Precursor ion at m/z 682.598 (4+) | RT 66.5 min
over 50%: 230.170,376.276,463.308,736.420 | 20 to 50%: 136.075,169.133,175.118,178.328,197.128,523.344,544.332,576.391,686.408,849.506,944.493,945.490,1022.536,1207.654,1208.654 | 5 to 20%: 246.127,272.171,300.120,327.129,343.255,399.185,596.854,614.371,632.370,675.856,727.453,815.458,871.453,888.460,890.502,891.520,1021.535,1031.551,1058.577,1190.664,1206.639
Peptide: SDPVVSYRETVSEESNVLC[+57.0215]LSK[+229.1629] (fairly high)
Modifications: carbamidomethylation on C19 and a TMT 6/10/11-plex tag on K22; Monoisotopic mass: 2726.3636 Da; Matched intensity: 40%; Taxon: Homo sapiens; Residues whose order the peaks leave open: S1-P3, V5-V17
Explained peaks: 136.075: immonium Y, 230.170: tag ion, 300.120: b3, 376.276: y1, 399.185: b4, 463.308: y2, 576.391: y3, 736.420: y4, 849.506: y5

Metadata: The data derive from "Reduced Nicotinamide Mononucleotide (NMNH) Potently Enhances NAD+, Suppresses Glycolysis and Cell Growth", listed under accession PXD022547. This sample is of Homo sapiens origin. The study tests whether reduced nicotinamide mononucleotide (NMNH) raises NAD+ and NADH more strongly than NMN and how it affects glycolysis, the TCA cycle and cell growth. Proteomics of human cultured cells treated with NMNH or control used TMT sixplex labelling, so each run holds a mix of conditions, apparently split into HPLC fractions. Proteins extracted in 8 M urea, reduced, alkylated, trypsin digested 14 h, TMT sixplex labelled, pooled, desalted, HPLC fractionated; nano-LC-MS/MS on Orbitrap Fusion Lumos in data-dependent acquisition. Experimental condition: material: cultured cells. enzyme=trypsin. MS2 spectra: HCD, acquired on Orbitrap Fusion Lumos.